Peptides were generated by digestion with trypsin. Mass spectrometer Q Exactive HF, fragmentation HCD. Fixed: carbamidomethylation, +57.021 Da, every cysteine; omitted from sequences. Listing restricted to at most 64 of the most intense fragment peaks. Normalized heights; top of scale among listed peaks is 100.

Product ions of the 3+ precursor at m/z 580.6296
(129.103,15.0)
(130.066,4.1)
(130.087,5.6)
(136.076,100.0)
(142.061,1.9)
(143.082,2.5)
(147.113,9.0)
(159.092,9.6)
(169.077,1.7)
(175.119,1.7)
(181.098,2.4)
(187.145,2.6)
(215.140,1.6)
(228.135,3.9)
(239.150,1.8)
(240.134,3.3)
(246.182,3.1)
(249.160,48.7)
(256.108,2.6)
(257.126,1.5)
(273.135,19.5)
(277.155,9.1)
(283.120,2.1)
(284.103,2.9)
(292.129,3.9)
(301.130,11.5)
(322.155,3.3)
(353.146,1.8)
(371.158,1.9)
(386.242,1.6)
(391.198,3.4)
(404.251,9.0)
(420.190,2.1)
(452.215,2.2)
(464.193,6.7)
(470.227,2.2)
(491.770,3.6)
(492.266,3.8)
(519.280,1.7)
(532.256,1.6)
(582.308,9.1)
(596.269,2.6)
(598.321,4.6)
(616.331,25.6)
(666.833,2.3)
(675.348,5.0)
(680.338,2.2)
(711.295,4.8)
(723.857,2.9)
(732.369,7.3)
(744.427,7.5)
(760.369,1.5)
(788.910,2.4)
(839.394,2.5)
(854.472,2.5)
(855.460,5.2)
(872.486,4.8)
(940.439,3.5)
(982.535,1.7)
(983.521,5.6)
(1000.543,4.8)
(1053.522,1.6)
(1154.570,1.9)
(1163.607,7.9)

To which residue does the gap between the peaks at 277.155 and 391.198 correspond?
gap=114.043; residue=asparagine (N); residue mass=114.043

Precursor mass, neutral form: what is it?
The value is 1738.867 Da, the product of (m/z − 1.00728) and 3.

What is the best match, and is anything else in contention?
{"YLNWYQQKPDGTVK": 0.99}

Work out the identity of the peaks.
129.103 y1-H2O+
130.087 y1-NH3+
136.076 immonium Y
147.113 y1+
159.092 immonium W
228.135 internal-LN
246.182 y2+
249.160 a2+
257.126 internal-QQ
273.135 internal-NW-CO
277.155 b2+
292.129 internal-YQ
301.130 internal-NW
371.158 internal-PDGT
386.242 y4-H2O+
391.198 b3+
404.251 y4+
420.190 internal-YQQ
464.193 internal-NWY
470.227 internal-PDGTV
491.770 y9-H2O++
492.266 y9-NH3++
519.280 y5+
582.308 y10++
598.321 y6-H2O+
616.331 y6+
666.833 y11-NH3++
675.348 y11++
723.857 y12-NH3++
732.369 y12++
744.427 y7+
788.910 y13++
854.472 y8-H2O+
855.460 y8-NH3+
872.486 y8+
982.535 y9-H2O+
983.521 y9-NH3+
1000.543 y9+
1163.607 y10+

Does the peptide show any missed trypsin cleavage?
Zero missed sites.